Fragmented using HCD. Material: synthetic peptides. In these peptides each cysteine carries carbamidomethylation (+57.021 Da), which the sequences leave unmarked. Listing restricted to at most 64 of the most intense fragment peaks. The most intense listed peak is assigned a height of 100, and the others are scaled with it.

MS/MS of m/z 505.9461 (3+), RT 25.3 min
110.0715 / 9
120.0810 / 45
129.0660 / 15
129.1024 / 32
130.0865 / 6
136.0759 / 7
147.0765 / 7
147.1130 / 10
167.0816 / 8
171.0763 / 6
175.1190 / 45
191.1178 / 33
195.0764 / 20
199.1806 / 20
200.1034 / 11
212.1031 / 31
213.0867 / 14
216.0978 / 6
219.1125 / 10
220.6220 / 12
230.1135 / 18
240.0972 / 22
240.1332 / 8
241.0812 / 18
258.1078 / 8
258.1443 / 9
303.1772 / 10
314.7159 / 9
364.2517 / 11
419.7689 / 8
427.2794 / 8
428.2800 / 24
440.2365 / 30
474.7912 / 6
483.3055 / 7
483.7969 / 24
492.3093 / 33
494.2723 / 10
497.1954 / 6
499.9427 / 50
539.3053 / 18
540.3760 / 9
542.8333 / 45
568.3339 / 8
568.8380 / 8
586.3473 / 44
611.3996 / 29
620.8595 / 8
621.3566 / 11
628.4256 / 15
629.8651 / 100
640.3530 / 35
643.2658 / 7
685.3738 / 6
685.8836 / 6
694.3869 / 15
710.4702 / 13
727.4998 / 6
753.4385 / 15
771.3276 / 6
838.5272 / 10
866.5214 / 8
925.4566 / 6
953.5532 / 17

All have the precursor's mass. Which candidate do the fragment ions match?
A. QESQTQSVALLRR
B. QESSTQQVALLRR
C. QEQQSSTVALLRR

B - QESSTQQVALLRR. Number of matched b and y ions: 9 for A, 12 for B and 8 for C.

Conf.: 99%
Labelled peaks: y1 175.1190 | a2 230.1135 | b2-H2O 240.0972 | b2-NH3 241.0812 | b2 258.1078 | y5 2+ 314.7159 | y6 2+ 364.2517 | y7-NH3 2+ 419.7689 | y3-NH3 427.2794 | y7 2+ 428.2800 | y8-NH3 2+ 483.7969 | y8 2+ 492.3093 | precursor-H2O 3+ 499.9427 | y9 2+ 542.8333 | y10 2+ 586.3473 | y5-NH3 611.3996 | y11-H2O 2+ 620.8595 | y11-NH3 2+ 621.3566 | y5 628.4256 | y11 2+ 629.8651 | b6-H2O 643.2658 | y12 2+ 694.3869 | y6-NH3 710.4702 | y6 727.4998 | b7-H2O 771.3276 | y7-NH3 838.5272